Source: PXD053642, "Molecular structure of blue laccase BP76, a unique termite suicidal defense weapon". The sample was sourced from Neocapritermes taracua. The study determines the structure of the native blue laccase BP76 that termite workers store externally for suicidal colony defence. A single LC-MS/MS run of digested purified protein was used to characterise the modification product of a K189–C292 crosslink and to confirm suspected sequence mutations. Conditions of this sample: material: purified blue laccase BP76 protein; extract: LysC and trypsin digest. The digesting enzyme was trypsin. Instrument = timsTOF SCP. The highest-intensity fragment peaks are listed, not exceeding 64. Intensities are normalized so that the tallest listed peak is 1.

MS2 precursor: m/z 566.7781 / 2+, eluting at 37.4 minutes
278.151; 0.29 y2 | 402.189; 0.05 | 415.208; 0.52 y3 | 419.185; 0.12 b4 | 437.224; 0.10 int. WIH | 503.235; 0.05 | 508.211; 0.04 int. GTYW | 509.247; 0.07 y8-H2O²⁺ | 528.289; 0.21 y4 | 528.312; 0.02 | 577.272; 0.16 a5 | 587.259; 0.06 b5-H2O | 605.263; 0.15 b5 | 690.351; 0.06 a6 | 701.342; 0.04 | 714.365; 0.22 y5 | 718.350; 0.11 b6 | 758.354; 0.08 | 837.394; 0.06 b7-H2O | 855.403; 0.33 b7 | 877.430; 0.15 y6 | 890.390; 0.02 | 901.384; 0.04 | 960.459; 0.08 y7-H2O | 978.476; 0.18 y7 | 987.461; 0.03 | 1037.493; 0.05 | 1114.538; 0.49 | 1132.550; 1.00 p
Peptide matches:
#1 PGTYWIHMK 99%
Calculated mass: 1131.5535 Da
Error: -10.5 ppm
Share of listed intensity explained: 82%
Cleavages seen: 6 of 8
Observed mass: 1131.542 Da
Specificity: one end was not made by the enzyme
Order taken from the database: P1-G2, M8-K9